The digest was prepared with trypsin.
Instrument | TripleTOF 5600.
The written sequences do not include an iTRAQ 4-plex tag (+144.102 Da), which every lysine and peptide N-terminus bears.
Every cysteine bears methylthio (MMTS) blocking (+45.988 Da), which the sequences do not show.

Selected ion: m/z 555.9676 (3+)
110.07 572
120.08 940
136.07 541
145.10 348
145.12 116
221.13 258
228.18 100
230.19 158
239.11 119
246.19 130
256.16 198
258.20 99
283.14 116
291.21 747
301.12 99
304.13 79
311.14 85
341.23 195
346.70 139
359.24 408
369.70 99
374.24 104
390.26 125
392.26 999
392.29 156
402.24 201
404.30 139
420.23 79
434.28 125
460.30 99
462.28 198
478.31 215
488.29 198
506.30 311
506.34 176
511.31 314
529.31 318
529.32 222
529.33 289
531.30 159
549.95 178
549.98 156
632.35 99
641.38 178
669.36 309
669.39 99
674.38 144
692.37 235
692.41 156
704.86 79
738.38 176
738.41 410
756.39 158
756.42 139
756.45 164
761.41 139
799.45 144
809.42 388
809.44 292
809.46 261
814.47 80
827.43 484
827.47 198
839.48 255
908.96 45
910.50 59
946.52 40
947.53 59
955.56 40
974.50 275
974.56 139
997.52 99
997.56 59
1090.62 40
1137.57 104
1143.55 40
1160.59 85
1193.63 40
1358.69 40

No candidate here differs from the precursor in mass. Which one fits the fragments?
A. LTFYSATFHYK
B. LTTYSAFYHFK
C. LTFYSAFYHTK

Option C. How many b and y ions match? 14 for A, 6 for B and 18 for C.

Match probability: 99%
What each peak is:
392.26: y2
291.21: y1
827.43: b6
359.24: b2
511.31: y3-H2O
506.30: b3
669.36: b4
809.44: b6-H2O
974.50: b7
692.37: y4
529.32: y3
478.31: a3
256.16: y3-H2O 2+
488.29: b3-H2O
341.23: b2-H2O
549.95: prec-H2O 3+
641.38: a4
738.38: b5-H2O
230.19: a1
756.39: b5
674.38: y4-H2O
346.70: y4 2+
239.11: internal HT
1137.57: b8
258.20: b1
997.52: y7
1160.59: y8
704.86: y10 2+
420.23: y5 2+
910.50: y6
1143.55: y8-NH3